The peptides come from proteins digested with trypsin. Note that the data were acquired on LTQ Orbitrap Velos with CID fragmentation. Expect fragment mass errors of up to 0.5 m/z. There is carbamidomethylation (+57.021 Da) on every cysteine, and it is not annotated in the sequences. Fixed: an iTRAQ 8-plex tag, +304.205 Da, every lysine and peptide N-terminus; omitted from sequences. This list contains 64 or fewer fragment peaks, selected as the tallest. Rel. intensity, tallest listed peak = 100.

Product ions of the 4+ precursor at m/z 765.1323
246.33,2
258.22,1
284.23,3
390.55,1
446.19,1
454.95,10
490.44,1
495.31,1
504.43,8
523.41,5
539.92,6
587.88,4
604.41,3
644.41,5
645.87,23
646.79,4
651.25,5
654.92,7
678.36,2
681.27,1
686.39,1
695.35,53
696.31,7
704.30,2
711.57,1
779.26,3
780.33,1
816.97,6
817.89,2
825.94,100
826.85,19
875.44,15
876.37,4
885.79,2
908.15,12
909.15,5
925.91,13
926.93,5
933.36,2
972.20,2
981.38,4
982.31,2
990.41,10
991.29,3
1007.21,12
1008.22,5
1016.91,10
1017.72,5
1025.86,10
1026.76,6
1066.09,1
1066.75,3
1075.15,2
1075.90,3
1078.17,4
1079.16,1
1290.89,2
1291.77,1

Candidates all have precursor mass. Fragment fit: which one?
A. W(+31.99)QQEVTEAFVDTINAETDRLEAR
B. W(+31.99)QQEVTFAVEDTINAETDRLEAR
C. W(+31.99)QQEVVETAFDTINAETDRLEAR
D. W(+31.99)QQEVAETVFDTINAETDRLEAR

The answer is D.

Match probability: 90%
Annotated peaks: 825.94 y14 2+ | 695.35 y12 2+ | 875.44 y15 2+ | 925.91 y16 2+ | 908.15 b4 | 1007.21 b5 | 454.95 b4 2+ | 1016.91 y18-H2O 2+ | 1025.86 y18 2+ or b15-H2O 2+ | 816.97 y14-H2O 2+ | 1008.22 b5 13C | 651.25 b2 | 523.41 b1 | 909.15 b4 13C | 981.38 y17-H2O 2+ | 587.88 y10 2+ | 779.26 b3 | 885.79 b12 2+ | 933.36 b13-H2O 2+ | 780.33 b3 13C